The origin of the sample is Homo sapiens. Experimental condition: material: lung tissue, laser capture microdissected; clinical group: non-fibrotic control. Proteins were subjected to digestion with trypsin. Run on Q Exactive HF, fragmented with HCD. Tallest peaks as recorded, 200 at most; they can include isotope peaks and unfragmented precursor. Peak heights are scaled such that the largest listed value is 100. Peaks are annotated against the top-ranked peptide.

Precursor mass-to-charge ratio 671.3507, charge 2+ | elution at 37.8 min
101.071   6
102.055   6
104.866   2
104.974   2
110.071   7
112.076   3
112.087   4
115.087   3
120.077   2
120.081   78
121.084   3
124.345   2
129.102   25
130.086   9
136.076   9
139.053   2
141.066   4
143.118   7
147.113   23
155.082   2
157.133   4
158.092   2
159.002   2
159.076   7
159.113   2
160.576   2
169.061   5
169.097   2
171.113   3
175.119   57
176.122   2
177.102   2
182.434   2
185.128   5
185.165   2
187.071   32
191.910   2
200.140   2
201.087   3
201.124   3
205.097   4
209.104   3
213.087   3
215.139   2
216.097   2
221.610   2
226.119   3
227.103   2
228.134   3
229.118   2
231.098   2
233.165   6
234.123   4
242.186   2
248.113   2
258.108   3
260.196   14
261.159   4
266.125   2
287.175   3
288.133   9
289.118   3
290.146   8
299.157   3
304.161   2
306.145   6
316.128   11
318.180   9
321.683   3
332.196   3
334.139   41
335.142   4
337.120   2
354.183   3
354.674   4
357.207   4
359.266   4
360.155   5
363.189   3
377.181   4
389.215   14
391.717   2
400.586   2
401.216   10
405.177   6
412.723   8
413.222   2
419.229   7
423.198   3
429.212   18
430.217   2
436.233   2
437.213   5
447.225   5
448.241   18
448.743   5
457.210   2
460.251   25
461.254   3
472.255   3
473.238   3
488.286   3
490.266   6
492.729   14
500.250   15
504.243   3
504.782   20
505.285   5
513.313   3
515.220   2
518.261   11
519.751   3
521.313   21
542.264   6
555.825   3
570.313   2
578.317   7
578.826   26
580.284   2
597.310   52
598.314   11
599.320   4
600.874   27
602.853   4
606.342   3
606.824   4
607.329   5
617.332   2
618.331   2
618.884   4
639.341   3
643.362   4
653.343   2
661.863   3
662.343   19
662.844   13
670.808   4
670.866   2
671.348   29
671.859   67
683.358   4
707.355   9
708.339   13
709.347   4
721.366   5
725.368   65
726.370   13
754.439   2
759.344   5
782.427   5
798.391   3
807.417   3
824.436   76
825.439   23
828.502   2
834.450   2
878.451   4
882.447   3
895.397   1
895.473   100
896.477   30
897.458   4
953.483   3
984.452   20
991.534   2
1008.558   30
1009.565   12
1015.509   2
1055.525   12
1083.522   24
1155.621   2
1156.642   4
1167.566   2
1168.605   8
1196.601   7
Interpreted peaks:
| m/z | ion |
|---|---|
| 175.119 | y1 +R |
| 290.146 | y2 +D |
| 389.215 | y3 +V |
| 460.251 | y4 +A |
| 597.310 | y5 +H |
| 725.368 | y6 +Q |
| 363.189 | y6 2+ |
| 824.436 | y7 +V |
| 412.723 | y7 2+ |
| 895.473 | y8 +A |
| 448.241 | y8 2+ |
| 1008.558 | y9 +L |
| 504.782 | y9 2+ |
| 1155.621 | y10 +F |
| 578.317 | y10 2+ |
| 606.824 | y11 2+ +G |
| 187.071 | b2 +EG |
| 334.139 | b3 +F |
| 447.225 | b4 +L |
| 518.261 | b5 +A |
| 617.332 | b6 +V |
| 882.447 | b8 +QH |
| 953.483 | b9 +A |
| 158.092 | y1-NH3 |
| 580.284 | y5-NH3 |
| 707.355 | y6-H2O |
| 708.339 | y6-NH3 |
| 354.183 | y6-H2O 2+ |
| 354.674 | y6-NH3 2+ |
| 807.417 | y7-NH3 |
| 878.451 | y8-NH3 |
| 991.534 | y9-NH3 |
| 169.061 | b2-H2O |
| 316.128 | b3-H2O |
| 429.212 | b4-H2O |
| 500.250 | b5-H2O |
| 102.055 | a1 |
| 159.076 | a2 |
| 306.145 | a3 |
| 419.229 | a4 |
| 490.266 | a5 |
| 662.343 | precursor-H2O 2+ |
| 671.348 | precursor 2+ |
| 143.118 | int AV-CO |
| 157.133 | int LA-CO |
| 171.113 | int AV |
| 177.102 | int GF-CO |
| 185.128 | int LA |
| 200.140 | int VQ-CO |
| 205.097 | int GF |
| 209.104 | int HA |
| 228.134 | int VQ |
| 233.165 | int FL-CO |
| 261.159 | int FL |
| 266.125 | int QH |
| 318.180 | int GFL |
| 332.196 | int FLA |
| 423.198 | int HAVD |
| 436.233 | int AVQH |
| 101.071 | Imm-Q |
| 110.071 | Imm-H |
| 112.087 | Imm-R-NH3 |
| 120.081 | Imm-F |
| 121.084 | Imm-F isotope |
| 176.122 | y1 isotope |
| 335.142 | b3 isotope |
| 413.222 | y7 2+ isotope |
| 430.217 | b4-H2O isotope |
| 448.743 | y8 2+ isotope |
| 461.254 | y4 isotope |
| 505.285 | y9 2+ isotope |
| 598.314 | y5 isotope |
| 599.320 | y5 2nd isotope |
| 607.329 | y11 2+ isotope |
| 662.844 | precursor-H2O 2+ isotope |
| 709.347 | y6-NH3 isotope |
| 726.370 | y6 isotope |
| 825.439 | y7 isotope |
| 896.477 | y8 isotope |
| 1009.565 | y9 isotope |
Peptide call: EGFLAVQHAVDR
Reliability: secure, 99%
Alternative assignments: none
Calculated mass: 1340.6837 Da | Matched intensity: 66% | Backbone bonds with an ion: 11 of 11 | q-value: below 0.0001 | Protein: Phospholipid-transporting ATPase ABCA3 (ABCA3, Q99758) | Protein's organism: Homo sapiens | Measured neutral mass: 1340.687 Da | Residues the ladder does not order: none